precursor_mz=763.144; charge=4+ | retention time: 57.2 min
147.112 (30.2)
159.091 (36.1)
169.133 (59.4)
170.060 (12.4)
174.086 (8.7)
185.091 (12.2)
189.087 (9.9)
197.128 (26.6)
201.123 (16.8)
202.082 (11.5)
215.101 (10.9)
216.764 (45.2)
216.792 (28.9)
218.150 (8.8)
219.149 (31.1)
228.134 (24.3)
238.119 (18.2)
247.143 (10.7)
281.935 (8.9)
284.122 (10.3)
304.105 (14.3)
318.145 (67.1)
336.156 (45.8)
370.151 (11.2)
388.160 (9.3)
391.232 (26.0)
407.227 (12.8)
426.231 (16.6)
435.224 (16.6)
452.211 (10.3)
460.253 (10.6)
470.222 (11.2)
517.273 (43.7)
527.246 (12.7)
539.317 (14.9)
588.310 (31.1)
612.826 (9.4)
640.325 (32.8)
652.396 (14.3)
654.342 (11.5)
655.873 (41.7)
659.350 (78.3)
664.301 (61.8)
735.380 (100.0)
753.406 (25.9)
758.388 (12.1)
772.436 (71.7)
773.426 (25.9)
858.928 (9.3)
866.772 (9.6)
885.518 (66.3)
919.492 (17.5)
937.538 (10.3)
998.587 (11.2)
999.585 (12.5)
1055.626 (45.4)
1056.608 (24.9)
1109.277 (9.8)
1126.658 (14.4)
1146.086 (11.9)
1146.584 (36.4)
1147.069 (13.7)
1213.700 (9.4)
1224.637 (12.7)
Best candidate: TSFVQPVPGEGMRPSLAAPAHTTQPTPFK
Match confidence: fairly confident, 90%
Calculated monoisotopic mass: 3048.5491 Da
Bond coverage: 8 of 28
Protein's organism: Bos taurus
Neutral mass: 3048.547 Da
Residues the ladder does not order: T1-S2, Q5-V7, P8-A18, P19-H21, T22-T26, P27-F28
Peak identities: 147.112 (y1); 391.232 (y3); 919.492 (y8); 460.253 (y8++); 1224.637 (y11); 612.826 (y11++); 1146.086 (y22++); 189.087 (b2); 336.156 (b3); 435.224 (b4); 318.145 (b3-H2O); 407.227 (a4)
Probable second peptide in the scan: VDPSAGLLIAAGGGGAAK, charge 2, m/z 762.92; its peaks: 215.101 (b2); 218.150 (y2); 470.222 (b5); 517.273 (y7); 527.246 (b6); 588.310 (y8); 659.350 (y9); 772.436 (y10); 885.518 (y11); 937.538 (b10); 1055.626 (y13); 1126.658 (y14)

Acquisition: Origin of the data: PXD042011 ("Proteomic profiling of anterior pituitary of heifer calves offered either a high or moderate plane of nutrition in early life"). Sample origin: Bos taurus. The sample: material: anterior pituitary; time: 21 weeks of age. Protease used: trypsin. MS/MS on Q Exactive HF, fragmentation by HCD.